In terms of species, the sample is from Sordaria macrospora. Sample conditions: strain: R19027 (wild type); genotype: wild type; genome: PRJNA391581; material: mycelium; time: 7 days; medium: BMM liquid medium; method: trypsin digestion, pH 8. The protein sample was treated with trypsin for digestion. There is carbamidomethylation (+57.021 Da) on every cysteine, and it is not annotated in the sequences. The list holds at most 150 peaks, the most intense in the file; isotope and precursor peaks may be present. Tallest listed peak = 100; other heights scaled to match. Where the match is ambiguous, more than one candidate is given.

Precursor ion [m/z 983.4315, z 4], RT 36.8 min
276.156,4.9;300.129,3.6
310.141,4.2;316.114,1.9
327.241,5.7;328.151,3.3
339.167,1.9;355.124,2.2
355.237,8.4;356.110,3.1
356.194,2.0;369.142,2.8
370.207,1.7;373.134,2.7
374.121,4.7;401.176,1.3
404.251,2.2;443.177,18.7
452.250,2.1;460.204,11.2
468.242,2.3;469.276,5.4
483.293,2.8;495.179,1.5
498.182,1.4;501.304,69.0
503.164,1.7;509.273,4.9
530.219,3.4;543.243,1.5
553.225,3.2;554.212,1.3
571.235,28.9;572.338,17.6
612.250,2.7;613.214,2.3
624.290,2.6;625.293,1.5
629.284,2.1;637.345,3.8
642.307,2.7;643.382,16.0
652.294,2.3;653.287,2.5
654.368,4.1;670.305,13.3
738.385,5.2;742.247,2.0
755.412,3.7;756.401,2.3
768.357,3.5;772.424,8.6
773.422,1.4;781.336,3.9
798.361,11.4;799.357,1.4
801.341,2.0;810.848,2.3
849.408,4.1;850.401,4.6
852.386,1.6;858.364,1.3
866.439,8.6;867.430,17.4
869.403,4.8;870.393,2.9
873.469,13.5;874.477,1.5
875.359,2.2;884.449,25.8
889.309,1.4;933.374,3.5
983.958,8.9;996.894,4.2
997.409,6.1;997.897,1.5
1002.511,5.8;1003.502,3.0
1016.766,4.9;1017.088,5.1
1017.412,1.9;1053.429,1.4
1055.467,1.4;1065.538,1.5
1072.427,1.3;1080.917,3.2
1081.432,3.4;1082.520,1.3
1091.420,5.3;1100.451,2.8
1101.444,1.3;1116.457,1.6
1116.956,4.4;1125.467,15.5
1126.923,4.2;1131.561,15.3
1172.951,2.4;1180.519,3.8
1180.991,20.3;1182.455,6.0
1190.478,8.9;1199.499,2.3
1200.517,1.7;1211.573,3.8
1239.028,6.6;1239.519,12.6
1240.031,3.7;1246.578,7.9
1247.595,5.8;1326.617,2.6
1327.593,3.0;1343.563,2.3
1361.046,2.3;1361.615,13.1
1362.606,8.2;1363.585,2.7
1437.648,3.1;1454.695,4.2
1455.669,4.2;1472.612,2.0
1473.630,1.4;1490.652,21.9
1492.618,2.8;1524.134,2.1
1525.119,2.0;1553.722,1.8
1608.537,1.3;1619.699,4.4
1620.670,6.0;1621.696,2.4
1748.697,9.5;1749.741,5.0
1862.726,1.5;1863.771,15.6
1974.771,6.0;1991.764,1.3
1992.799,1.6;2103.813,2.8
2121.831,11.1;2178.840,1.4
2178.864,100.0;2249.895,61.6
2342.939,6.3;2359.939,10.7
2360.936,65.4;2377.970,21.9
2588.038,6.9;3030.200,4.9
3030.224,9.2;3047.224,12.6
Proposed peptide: AAIVNGQTEPTEDQVQAGEEDEEEDDEETEAAPKEK, probability 99%
Calculated mass: 3929.6934 Da; Intensity explained: 76%; Bond coverage: 27 of 35; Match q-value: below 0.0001; Species: Sordaria macrospora; Neutral mass: 3929.697 Da
Assignments: y2 at 276.156 | internal NGQ at 300.129 | internal TEP-H2O at 310.141 | internal GEE at 316.114 | a4 at 327.241 | internal TEP at 328.151 | internal EDQ-H2O at 355.124 | b4 at 355.237 | internal EED-H2O at 356.110 | internal QVQ at 356.194 | internal EDQ at 373.134 | internal EED at 374.121 | internal NGQT at 401.176 | y3 at 404.251 | internal PTED at 443.177 | b5-NH3 at 452.250 | b5 at 469.276 | y4-H2O at 483.293 | y4 at 501.304 | internal EEDE at 503.164 | b6-NH3 at 509.273 | internal PTEDQ at 571.235 | y5 at 572.338 | y6 at 643.382 | b7 at 654.368 | internal PTEDQV at 670.305 | b8-NH3 at 738.385 | b8 at 755.412 | y7 at 772.424 | y7 iso1 at 773.422 | y14-H2O(2+) at 801.341 | b9-H2O at 866.439 | b9-NH3 at 867.430 | y8 at 873.469 | y8 iso1 at 874.477 | b9 at 884.449 | y17(2+) at 996.894 | y9 at 1002.511 | b11-NH3 at 1065.538 | y19-H2O(2+) at 1080.917 | y19-NH3(2+) at 1081.432 | y20-H2O(2+) at 1116.457 | y20-NH3(2+) at 1116.956 | y20(2+) at 1125.467 | y10 at 1131.561 | y21-NH3(2+) at 1180.991 | b12 at 1211.573 | y22(2+) at 1239.028 | y22(2+) iso1 at 1239.519 | y22(2+) iso2 at 1240.031 | y11 at 1246.578 | b13 at 1326.617 | y12 at 1361.615 | b14-NH3 at 1437.648 | b14 at 1454.695 | y13 at 1490.652 | y27(2+) at 1524.134 | b15 at 1553.722 | y14 at 1619.699 | y16 at 1863.771 | y17-H2O at 1974.771 | y17 at 1992.799 | y18-H2O at 2103.813 | y18 at 2121.831 | y19 at 2178.864 | y20 at 2249.895 | y21-H2O at 2359.939 | y21-NH3 at 2360.936 | y21 at 2377.970 | y23-NH3 at 2588.038 | y27-NH3 at 3030.224 | y27 at 3047.224